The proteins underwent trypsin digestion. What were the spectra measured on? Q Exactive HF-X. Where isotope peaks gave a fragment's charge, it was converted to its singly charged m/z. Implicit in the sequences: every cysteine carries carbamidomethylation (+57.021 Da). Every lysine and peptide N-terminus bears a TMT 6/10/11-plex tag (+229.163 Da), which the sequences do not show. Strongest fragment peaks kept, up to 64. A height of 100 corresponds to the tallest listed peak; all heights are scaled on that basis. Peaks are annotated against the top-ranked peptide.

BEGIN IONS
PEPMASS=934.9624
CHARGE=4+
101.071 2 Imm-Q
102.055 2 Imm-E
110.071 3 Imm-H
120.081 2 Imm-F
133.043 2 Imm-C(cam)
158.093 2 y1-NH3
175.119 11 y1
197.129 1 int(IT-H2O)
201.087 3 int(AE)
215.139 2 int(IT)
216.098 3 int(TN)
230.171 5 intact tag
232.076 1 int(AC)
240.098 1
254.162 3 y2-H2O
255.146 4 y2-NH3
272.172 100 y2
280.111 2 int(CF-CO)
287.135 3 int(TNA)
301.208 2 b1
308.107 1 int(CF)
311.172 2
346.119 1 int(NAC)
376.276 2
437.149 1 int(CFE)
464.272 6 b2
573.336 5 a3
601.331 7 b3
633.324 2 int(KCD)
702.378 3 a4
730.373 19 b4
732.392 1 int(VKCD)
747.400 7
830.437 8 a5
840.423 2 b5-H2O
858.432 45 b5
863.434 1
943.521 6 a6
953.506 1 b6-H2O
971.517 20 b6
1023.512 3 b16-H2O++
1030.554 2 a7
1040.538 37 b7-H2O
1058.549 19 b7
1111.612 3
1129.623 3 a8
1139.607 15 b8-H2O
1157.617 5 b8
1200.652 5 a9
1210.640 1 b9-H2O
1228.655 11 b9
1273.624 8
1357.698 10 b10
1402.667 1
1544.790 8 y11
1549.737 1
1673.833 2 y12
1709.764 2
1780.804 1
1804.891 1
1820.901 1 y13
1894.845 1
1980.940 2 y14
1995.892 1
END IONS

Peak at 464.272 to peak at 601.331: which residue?
Taking the difference yields 137.059, in agreement with histidine (H), residue mass 137.059.

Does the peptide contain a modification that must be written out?
No, none.

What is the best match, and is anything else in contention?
{"AYHEQLSVAEITNACFEPANQMVKCDPR": "confident, 99%"}

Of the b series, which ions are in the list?
b1, b2, b3, b4, b5, b6, b7, b8, b9 and b10.